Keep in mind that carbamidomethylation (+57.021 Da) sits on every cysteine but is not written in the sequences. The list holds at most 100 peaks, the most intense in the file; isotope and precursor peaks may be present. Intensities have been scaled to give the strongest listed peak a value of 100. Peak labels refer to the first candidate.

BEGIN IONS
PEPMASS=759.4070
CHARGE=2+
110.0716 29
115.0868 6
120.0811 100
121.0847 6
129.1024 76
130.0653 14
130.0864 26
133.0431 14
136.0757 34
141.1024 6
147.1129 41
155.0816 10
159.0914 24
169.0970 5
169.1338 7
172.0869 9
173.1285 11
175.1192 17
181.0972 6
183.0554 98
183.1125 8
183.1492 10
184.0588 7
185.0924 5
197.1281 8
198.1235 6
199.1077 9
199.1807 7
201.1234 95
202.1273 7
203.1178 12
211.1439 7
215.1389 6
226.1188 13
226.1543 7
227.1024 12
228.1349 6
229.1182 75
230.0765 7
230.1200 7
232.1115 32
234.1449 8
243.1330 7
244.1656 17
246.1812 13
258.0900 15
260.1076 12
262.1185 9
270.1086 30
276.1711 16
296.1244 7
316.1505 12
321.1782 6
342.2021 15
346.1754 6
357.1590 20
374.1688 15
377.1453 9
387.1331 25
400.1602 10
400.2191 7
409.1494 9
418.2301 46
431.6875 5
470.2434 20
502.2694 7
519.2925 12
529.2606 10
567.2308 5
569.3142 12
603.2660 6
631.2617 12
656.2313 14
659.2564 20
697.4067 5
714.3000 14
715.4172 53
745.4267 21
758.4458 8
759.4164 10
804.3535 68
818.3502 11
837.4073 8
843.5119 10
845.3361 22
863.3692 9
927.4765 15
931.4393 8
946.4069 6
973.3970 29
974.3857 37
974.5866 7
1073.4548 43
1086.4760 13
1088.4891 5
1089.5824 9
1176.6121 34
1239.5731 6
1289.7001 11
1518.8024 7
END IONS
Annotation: 147.11 = y1; 246.18 = y2; 519.29 = y4; 715.42 = y6; 843.51 = y7; 1089.58 = y9; 1176.61 = y10; 1289.70 = y11; 229.12 = b2; 342.20 = b3; 129.10 = y1-H2O; 130.09 = y1-NH3; 502.27 = y4-NH3; 201.12 = a2; 316.15 = internal-LSD; 357.16 = internal-PVC; 470.24 = internal-PVCL; 569.31 = internal-PVCLV; 133.04 = imm. C(cam); 202.13 = a2 M+1; 230.12 = b2 M+1
Candidate peptides: {"DLLSDMKPVCLVK": 0.80, "EVLSDMKPVCLVK": 0.15}
Different peptides fit this precursor.
Precursor neutral mass: 1516.799 Da

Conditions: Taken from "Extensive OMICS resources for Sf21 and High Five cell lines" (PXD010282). The study covers Spodoptera frugiperda and Trichoplusia ni. Recorded for this sample: strain: Sf21; material: cells; extract: tryptic peptides, high pH reversed-phase prefractionated; method: MaxQuant Andromeda peak list, HCD FTMS. Digestion of the proteins employed trypsin. Fragments with a clear isotope pattern were recalculated as singly charged ions.